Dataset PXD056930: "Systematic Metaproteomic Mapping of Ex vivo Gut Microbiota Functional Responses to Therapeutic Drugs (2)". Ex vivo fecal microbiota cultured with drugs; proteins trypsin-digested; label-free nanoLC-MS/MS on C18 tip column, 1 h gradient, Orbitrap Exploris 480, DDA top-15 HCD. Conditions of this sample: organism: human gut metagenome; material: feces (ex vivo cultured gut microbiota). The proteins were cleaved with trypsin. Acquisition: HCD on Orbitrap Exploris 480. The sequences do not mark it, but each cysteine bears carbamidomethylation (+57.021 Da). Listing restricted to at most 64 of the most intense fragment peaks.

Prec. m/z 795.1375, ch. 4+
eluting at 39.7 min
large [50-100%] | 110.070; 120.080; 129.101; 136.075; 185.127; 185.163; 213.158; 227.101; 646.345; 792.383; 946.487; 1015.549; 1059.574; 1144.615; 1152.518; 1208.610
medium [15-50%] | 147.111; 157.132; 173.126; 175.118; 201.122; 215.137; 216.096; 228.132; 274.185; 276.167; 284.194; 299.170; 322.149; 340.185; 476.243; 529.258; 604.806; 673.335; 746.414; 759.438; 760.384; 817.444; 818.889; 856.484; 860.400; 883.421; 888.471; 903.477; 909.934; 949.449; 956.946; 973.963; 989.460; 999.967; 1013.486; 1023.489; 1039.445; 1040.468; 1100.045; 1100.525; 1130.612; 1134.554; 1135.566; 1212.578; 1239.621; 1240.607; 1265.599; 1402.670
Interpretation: VLAEMGHGDEIIFSDAHFPAHSM(ox)GPQVIR (prob. 0.90)
PTMs: oxidation on M23
Monoisotopic mass: 3176.5172 Da
Precursor error: +1.2 ppm
Bonds covered: 10 of 28
Peak assignments: 110.070 [imm. H]; 120.080 [imm. F]; 175.118 [y1]; 185.163 [a2]; 213.158 [b2]; 284.194 [b3]; 604.806 [y11 2+]; 883.421 [y16 2+]; 903.477 [y8]; 956.946 [y17 2+]; 1013.486 [y18 2+]; 1023.489 [y9-NH3]; 1039.445 [b10]; 1134.554 [y20 2+]; 1144.615 [y11-CH4SO]; 1152.518 [b11]; 1208.610 [y11]; 1265.599 [b12]